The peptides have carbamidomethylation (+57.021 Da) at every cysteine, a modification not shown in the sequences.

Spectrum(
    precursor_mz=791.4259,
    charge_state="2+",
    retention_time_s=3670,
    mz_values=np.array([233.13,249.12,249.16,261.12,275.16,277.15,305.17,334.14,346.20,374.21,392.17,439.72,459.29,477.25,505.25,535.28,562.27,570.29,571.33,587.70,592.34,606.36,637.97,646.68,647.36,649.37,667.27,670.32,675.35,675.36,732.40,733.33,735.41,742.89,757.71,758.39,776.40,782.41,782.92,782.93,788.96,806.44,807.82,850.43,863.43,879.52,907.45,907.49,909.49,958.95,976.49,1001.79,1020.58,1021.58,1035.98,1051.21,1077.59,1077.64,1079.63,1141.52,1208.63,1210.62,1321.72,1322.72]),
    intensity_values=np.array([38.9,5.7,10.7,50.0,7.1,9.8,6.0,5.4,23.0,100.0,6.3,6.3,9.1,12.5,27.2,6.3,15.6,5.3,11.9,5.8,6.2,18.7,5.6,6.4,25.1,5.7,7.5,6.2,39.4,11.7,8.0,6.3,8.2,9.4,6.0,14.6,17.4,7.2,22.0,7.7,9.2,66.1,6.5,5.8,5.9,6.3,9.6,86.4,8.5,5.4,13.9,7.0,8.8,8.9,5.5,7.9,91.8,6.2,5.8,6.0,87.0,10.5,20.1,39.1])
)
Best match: PYIMGLTAEFLAQK
Confidence: 99%
Runners-up: n/a
Mods: none
Monoisotopic mass: 1580.8273 Da
Matched intensity: 74%
Bonds covered: 11 of 13
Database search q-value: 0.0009
Protein: 3-ketoacyl-CoA thiolase (NEF87_001581, A0ABY6HP46)
Position in protein: 238-251
Protein's organism: Candidatus Lokiarchaeum
Order not fixed by the main ion series: A12-K14
Fragment ions: [(233.13, "a(2)"), (249.16, "int(YI-CO)"), (261.12, "b(2)"), (277.15, "int(YI)"), (346.20, "y(3)"), (374.21, "b(3)"), (459.29, "y(4)"), (477.25, "a(4)"), (505.25, "b(4)"), (562.27, "b(5)"), (606.36, "y(5)"), (647.36, "a(6)"), (675.35, "b(6)"), (735.41, "y(6)"), (742.89, "y(13) 2+"), (758.39, "b(7)-H2O"), (776.40, "b(7)"), (782.41, "p-H2O 2+"), (782.92, "p-NH3 2+"), (806.44, "y(7)"), (907.49, "y(8)"), (976.49, "b(9)"), (1020.58, "y(9)"), (1021.58, "y(9) iso1"), (1077.59, "y(10)"), (1208.63, "y(11)"), (1321.72, "y(12)")]

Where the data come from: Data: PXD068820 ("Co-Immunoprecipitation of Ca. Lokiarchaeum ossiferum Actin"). Sample from Candidatus Lokiarchaeum ossiferum. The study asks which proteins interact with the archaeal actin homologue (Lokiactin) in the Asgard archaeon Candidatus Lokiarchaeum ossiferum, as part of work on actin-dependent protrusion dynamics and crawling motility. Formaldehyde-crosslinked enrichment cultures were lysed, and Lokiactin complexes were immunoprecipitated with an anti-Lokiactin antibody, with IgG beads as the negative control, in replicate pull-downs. Conditions of this sample: material: formaldehyde-crosslinked cell lysate; treatment: IgG beads (control); extract: immunoprecipitation, on-bead digest. Protein digestion was performed with trypsin. The spectra were recorded on timsTOF HT.